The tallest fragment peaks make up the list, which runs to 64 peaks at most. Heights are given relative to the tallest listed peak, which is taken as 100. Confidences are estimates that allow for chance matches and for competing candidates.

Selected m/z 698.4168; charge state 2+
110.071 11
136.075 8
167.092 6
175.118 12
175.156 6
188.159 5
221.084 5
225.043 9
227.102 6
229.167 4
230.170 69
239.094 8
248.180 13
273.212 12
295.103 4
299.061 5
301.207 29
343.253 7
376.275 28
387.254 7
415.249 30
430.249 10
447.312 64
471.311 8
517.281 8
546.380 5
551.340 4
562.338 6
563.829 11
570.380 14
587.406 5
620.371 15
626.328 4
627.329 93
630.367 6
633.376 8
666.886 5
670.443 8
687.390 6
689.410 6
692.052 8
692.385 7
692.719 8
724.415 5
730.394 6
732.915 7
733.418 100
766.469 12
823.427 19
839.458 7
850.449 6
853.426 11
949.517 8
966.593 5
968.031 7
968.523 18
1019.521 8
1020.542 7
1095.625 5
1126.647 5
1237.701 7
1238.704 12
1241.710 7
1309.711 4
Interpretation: [TMT6plex]-AESIGYVAK[TMT6plex]
Assignment confidence: 99%
PTMs: a TMT 6/10/11-plex tag on the N-terminus and a TMT 6/10/11-plex tag on K9
Error: +1.1 ppm
Intensity explained: 33%
Bonds covered: 8 of 8
Residues whose order the peaks leave open: none
Peak identities: 376.275 = y(1); 447.312 = y(2); 546.380 = y(3); 766.469 = y(5); 1095.625 = y(8); 301.207 = b(1); 430.249 = b(2); 517.281 = b(3); 630.367 = b(4); 687.390 = b(5); 850.449 = b(6); 949.517 = b(7); 273.212 = a(1); 689.410 = precursor-H2O++; 136.075 = imm Y; 230.170 = cleaved tag

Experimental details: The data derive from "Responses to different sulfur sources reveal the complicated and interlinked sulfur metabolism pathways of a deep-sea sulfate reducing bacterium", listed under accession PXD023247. The material is from Oceanidesulfovibrio marinus. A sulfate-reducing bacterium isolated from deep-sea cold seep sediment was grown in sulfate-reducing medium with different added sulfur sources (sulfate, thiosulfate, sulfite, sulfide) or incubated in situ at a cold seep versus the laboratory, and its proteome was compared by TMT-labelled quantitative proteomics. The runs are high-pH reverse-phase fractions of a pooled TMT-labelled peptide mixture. Conditions of this sample: run type: fraction series; strain: CS1; material: cells. The protein sample was treated with trypsin for digestion. Setup: Q Exactive Plus, HCD.